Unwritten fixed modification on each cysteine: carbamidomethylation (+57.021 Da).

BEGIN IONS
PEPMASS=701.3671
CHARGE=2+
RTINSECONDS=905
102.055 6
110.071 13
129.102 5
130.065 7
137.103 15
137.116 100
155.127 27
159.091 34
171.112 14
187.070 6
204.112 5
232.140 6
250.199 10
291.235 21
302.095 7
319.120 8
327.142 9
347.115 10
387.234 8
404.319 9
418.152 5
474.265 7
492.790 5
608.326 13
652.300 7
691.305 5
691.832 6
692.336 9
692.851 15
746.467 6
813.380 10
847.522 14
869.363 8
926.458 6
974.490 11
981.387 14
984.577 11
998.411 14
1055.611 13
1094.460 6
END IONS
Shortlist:
  WCAHTNVELK[Label:13C(6)15N(2)]K[Label:13C(6)15N(2)] (0.99)
Mods: a heavy SILAC label on K10 and a heavy SILAC label on K11 | Molecular formula: C49[13C]12H96N14[15N]4O17S | Calculated monoisotopic mass: 1400.7206 Da | Explained intensity: 71% | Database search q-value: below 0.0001 | Order not shown by the fragments: N6-V7
Assignments:
mz,ion
102.055,immonium E
110.071,immonium H
137.116,y1-H2O
155.127,y1
159.091,immonium W
250.199,int LK[Label:13C(6)15N(2)]
291.235,y2
319.120,a2
347.115,b2
404.319,y3
418.152,b3
492.790,y8^2
608.326,y10^2
692.851,precursor-NH3^2
746.467,y6
847.522,y7
869.363,b7
981.387,b8-NH3
984.577,y8
998.411,b8
1055.611,y9
1094.460,b9-NH3

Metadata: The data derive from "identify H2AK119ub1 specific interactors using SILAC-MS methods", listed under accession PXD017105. In terms of species, the sample is from Homo sapiens. Experimental condition: strain: HEK293T; material: nuclear extract pull-down; extract: mononucleosome pull-down, in-gel digest; bait: H2AK119ub1 mononucleosome and unmodified H2A mononucleosome mixed. The peptides come from proteins digested with trypsin. Spectra were recorded on Q Exactive using HCD fragmentation.